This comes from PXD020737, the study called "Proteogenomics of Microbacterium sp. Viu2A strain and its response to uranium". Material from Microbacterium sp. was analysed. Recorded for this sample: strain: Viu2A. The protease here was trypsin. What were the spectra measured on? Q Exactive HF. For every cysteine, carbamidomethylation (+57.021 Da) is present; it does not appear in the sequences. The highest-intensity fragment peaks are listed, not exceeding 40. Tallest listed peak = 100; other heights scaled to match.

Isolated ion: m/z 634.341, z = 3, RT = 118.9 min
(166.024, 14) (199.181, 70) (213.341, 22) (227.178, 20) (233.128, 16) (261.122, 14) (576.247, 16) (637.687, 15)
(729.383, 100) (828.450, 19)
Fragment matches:
- y7, 729.383
- y8, 828.450
- b2, 227.178
- a2, 199.181
- internal PY-CO, 233.128
- internal PY, 261.122
- internal PYWE, 576.247
Suggested sequence: LLPYWESAIVPDLEAGK [0.60] or other [0.40]